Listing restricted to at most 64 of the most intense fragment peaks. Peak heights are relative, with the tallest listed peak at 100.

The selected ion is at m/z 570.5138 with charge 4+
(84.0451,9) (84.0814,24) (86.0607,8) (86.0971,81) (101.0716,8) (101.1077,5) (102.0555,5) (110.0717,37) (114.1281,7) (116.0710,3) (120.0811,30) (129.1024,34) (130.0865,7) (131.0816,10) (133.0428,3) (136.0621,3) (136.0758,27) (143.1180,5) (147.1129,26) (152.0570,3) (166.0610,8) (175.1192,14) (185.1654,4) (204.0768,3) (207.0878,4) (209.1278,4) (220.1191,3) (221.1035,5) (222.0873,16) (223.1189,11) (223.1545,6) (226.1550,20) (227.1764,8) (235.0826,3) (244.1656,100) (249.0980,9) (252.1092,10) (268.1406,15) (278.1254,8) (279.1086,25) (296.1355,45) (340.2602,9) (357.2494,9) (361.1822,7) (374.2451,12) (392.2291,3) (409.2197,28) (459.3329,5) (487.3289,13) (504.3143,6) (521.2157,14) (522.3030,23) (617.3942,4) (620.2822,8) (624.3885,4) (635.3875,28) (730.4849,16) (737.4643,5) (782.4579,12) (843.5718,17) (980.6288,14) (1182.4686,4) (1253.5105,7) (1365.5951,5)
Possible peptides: {"QHLC(+57.02)GSHLVEALYLVC(+57.02)GER with a calcium ion in place of two protons (+37.947 Da) (unlocalised)": "40%"}
Fragment annotation: imm E-H2O 84.05, imm L/I 86.10, a1+ 101.07, imm E 102.06, imm H 110.07, imm C(cam) 133.04, imm Y 136.08, y1+ 175.12, b2-NH3+ 249.10, y4-H2O++ 252.11, y3+ 361.18, y4+ 521.22, y5+ 620.28, b10-NH3+ 1182.47, b11-NH3+ 1253.51, b12-H2O+ 1365.60

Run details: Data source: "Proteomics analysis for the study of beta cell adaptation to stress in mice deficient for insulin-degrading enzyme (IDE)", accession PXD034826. Source species: Mus musculus. The sample: strain: NOD; material: pancreatic islets. Proteolytic enzyme: trypsin. Instrument of acquisition: timsTOF. Processing: isotope clusters collapsed and converted to charge 1; other peaks left as measured.